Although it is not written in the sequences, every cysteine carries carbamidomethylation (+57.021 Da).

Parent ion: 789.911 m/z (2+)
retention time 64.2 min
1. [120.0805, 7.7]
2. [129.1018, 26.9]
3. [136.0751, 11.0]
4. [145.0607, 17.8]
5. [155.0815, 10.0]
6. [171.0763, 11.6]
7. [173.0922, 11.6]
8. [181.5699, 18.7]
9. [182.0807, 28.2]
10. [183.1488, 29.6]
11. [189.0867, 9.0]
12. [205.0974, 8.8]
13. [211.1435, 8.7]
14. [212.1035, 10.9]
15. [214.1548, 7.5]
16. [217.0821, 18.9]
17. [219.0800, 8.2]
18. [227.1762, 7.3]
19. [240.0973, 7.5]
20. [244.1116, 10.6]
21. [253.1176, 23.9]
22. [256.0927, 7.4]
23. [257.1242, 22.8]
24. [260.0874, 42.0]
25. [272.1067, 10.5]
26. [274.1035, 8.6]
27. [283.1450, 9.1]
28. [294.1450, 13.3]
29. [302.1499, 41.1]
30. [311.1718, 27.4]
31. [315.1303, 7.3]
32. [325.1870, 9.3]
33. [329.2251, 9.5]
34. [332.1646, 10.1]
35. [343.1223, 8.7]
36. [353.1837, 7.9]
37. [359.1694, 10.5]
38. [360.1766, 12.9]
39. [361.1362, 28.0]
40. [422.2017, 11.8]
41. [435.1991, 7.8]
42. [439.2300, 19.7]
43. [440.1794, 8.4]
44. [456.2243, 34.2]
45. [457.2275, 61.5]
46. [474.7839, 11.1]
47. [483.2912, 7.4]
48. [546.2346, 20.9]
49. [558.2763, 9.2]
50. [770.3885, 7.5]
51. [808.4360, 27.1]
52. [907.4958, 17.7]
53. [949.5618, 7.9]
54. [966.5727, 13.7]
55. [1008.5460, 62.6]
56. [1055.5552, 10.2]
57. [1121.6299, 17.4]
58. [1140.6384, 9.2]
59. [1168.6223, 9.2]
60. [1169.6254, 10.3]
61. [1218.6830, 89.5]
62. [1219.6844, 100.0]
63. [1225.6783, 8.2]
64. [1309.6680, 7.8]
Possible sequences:
* SGDTPITVRQLGTAY: 0.99
Modified residues: none
Molecular formula: C68H111N19O24
Theoretical neutral mass: 1577.8049 Da
Intensity explained: 47%
Bond coverage: 11 of 14
Observed mass: 1577.807 Da
Specificity: one end was not made by the enzyme
Peak identities: 1219.6844 [y11 13C]; 1218.6830 [y11]; 1008.5460 [y9]; 260.0874 [b3]; 182.0807 [y1]; 361.1362 [b4]; 808.4360 [y7]; 253.1176 [y2]; 145.0607 [b2]; 907.4958 [y8]; 1121.6299 [y10]; 136.0751 [Y immonium]; 1169.6254 [b11 13C]; 1055.5552 [b10]; 1140.6384 [a11]; 1168.6223 [b11]; 343.1223 [b4-H2O]; 274.1035 [internal GDT]; 440.1794 [b5-H2O]; 1309.6680 [b13-NH3]; 256.0927 [internal GDT-H2O]

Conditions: Sample origin: Homo sapiens. Protease used: chymotrypsin. MS2 spectra: HCD, acquired on Orbitrap Eclipse.